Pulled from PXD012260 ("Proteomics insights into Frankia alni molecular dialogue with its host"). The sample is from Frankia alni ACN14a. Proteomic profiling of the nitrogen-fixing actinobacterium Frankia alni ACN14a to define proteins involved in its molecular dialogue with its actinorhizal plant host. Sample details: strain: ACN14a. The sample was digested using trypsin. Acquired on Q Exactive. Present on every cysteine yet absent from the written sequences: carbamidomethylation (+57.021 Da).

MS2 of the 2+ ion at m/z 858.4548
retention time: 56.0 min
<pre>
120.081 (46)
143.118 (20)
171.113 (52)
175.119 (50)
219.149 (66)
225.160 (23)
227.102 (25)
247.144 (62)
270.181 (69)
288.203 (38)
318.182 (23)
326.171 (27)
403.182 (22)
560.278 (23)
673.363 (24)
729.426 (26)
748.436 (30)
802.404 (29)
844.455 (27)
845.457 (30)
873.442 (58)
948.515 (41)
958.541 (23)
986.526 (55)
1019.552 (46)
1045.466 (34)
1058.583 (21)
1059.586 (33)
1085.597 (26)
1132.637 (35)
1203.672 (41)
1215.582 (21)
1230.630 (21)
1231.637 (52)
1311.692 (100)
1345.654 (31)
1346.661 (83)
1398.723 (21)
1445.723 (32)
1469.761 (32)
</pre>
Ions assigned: y_1 (175.119), y_5 (560.278), y_6 (673.363), y_7 (802.404), y_8 (873.442), y_9 (986.526), y_10 (1085.597), y_12 (1311.692), y_13 (1398.723), y_14 (1469.761), b_2 (247.144), b_3 (318.182), a_2 (219.149), VA-CO internal (143.118), VA internal (171.113), PE internal (227.102), PEV internal (326.171), F immonium (120.081)
Putative peptide: FVASPEVLAELAAQDR
Assignment confidence: 0.99
Modified residues: none | Theoretical neutral mass: 1714.8890 Da | Matched intensity: 49% | Cleavages seen: 10 of 15 | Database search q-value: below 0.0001 | Protein: Phosphoribosylformylglycinamidine synthase subunit PurQ (purQ, Q0RB41) | Location: 155-170 | Organism: Frankia alni